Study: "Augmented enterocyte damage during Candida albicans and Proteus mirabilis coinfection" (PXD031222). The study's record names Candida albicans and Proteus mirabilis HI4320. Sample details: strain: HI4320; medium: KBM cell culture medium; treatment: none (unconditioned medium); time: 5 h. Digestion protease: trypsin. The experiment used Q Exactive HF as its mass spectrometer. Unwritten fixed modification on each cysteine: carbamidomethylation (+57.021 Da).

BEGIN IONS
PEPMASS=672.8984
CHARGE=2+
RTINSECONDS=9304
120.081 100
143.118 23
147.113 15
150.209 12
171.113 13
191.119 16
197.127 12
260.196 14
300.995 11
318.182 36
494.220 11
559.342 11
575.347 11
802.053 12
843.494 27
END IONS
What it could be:
* GIFALGAGVDAILK | 90%
Modified residues: none | Precursor error: +0.7 ppm | Matched intensity: 74% | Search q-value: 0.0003 | Order not shown by the fragments: G1-I2, A4-L5, G6-V9, D10-I12
Fragment annotation:
| m/z | ion |
|---|---|
| 147.11 | y1 |
| 260.20 | y2 |
| 559.34 | y5 |
| 843.49 | y9 |
| 171.11 | b2 |
| 318.18 | b3 |
| 143.12 | a2 |
| 120.08 | immonium F |